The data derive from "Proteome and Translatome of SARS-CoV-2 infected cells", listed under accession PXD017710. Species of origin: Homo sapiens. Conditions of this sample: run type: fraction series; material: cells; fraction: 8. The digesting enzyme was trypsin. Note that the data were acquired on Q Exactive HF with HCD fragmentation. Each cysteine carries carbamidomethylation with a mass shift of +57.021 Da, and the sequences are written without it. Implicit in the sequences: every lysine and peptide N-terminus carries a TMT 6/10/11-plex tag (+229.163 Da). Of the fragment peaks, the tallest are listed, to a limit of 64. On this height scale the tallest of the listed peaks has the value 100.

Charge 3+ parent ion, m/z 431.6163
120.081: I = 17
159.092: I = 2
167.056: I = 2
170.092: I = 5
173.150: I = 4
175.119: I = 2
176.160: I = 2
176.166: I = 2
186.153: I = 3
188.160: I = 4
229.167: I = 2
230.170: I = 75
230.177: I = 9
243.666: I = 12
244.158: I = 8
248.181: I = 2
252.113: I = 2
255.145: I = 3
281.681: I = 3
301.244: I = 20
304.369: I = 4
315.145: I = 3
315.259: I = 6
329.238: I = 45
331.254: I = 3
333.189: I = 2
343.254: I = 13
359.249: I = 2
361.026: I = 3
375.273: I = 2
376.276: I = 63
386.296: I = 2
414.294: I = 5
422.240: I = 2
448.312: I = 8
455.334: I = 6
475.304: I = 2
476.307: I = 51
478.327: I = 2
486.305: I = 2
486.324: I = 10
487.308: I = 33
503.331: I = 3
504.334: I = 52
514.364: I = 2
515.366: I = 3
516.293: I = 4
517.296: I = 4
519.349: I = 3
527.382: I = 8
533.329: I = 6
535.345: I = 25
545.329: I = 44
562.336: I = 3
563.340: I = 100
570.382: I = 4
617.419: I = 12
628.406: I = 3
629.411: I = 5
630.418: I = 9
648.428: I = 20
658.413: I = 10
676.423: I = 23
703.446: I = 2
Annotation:
y1 +K	376.276
y2 +Q	504.334
y3 +L	617.419
b1 +V	329.238
b2 +F	476.307
b3 +S	563.340
b4 +L	676.423
y1-NH3	359.249
y2-H2O	486.324
y2-NH3	487.308
y2-NH3 2+	244.158
b3-H2O	545.329
b4-H2O	658.413
a1	301.244
a2	448.312
a3	535.345
a4	648.428
F immonium	120.081
cleaved tag	230.170
Likeliest peptide: VFSLLQK (secure, 99%)
Chemical formula: C56[13C]8H107N11[15N]2O14
Precursor mass error: +0.1 ppm
Matched intensity: 78%
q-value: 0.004
From protein: HEAT repeat-containing protein 1 (HEATR1, Q9H583)
Residues: 729-735
Taxon: Homo sapiens
Residues whose order the peaks leave open: none